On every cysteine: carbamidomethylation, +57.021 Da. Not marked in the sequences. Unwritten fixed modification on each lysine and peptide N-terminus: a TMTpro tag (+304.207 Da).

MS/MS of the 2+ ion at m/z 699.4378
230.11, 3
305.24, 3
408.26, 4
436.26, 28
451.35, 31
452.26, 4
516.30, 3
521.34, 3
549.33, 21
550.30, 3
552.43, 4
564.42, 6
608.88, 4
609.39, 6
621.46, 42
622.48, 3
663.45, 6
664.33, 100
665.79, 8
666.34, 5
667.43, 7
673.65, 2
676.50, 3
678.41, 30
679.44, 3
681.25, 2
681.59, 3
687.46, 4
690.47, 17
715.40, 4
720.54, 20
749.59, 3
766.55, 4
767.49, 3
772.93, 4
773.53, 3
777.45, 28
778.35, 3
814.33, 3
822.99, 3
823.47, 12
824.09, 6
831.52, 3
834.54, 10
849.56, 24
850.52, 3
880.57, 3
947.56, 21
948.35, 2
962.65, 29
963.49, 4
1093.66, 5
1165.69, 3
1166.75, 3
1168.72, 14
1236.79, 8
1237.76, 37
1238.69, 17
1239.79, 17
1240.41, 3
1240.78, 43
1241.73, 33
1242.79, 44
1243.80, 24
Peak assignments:
- y1, 451.35
- y2, 564.42
- y3, 621.46
- y4, 720.54
- y5, 849.56
- y6, 962.65
- b1, 436.26
- b2, 549.33
- b3, 678.41
- b4, 777.45
- b5, 834.54
- b6, 947.56
- y5-18, 831.52
- a1, 408.26
- a2, 521.34
- precursor-18^2+, 690.47
- y1 13C, 452.26
- b2 13C, 550.30
- y3 13C, 622.48
- b3 13C, 679.44
- b4 13C, 778.35
- y5 13C, 850.52
- y6 13C, 963.49
Possible identities:
* MIEVGLK - very strong
Mods: only the fixed ones | Molecular formula: C51[13C]14H114N10[15N]4O16S | Precursor mass error: +0.1 ppm | Explained intensity: 42% | Bond coverage: 6 of 6 | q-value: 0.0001 | Measured neutral mass: 1396.861 Da | Stretches of unproven order: none

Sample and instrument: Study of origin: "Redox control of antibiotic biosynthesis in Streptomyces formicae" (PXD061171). This sample is of Streptomyces formicae origin. Sample details: material: whole-cell biomass; medium: SFM agar; time: 5 days growth. Protein cleavage by trypsin. Spectra were acquired by CID fragmentation; the instrument was Orbitrap Eclipse. MS2 resolution: low (0.5 m/z tolerance).